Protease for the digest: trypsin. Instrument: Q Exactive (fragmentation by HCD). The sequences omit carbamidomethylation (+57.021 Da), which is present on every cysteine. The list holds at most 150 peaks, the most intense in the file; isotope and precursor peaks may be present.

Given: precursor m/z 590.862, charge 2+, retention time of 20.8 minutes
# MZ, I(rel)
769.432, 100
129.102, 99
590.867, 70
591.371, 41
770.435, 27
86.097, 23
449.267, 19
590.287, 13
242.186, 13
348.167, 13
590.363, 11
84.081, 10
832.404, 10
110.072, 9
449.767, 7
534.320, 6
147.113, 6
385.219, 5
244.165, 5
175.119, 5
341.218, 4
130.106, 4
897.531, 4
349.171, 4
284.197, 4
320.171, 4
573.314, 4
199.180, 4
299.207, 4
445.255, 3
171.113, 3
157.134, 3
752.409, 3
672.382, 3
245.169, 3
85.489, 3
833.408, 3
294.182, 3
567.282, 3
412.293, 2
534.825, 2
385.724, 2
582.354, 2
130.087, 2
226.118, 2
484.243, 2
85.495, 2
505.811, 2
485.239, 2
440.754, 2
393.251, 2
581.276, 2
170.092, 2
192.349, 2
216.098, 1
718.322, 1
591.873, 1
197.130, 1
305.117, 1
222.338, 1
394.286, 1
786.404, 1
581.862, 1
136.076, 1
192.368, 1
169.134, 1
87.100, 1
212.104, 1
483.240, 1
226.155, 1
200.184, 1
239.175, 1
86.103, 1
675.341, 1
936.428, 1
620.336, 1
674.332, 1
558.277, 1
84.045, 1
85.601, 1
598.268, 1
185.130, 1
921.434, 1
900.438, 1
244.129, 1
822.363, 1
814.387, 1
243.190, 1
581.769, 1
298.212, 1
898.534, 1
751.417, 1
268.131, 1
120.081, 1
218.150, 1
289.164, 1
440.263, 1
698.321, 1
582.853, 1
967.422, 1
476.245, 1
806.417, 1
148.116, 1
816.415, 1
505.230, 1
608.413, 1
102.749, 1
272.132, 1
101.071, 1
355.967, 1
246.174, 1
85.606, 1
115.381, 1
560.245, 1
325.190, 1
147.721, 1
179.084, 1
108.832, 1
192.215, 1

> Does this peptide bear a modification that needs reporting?
No modifications to list.

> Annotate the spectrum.
84.05 -> imm. Q-NH3, 84.08 -> imm. K-NH3, 86.10 -> imm. L/I, 87.10 -> imm. L/I 13C, 101.07 -> imm. Q, 169.13 -> internal-PV-CO, 171.11 -> b2+, 175.12 -> y1+, 197.13 -> internal-PV, 226.16 -> internal-KP, 242.19 -> internal-LK, 243.19 -> internal-LK 13C, 272.13 -> y2-NH3+, 284.20 -> b3+, 289.16 -> y2+, 299.21 -> internal-GLK, 325.19 -> internal-PVQ, 385.22 -> y7++, 385.72 -> y7++ 13C, 394.29 -> b4-H2O+, 412.29 -> b4+, 440.75 -> y8-NH3++, 445.26 -> y4+, 449.27 -> y8++, 449.77 -> y8++ 13C, 505.81 -> y9++, 534.32 -> y10++, 534.83 -> y10++ 13C, 573.31 -> y5+, 581.86 -> parent-H2O++, 582.35 -> parent-NH3++, 582.85 -> parent-NH3++ 13C, 590.87 -> parent++, 591.37 -> parent++ 13C, 591.87 -> parent++ 13C2, 608.41 -> b6+, 672.38 -> y6+, 752.41 -> y7-NH3+, 769.43 -> y7+, 770.44 -> y7+ 13C, 897.53 -> y8+, 898.53 -> y8+ 13C

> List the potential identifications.
LGLKPVQGVNR
Probability: 99%

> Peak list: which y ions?
y1, y2, y4, y5, y6, y7, y8, y9 and y10.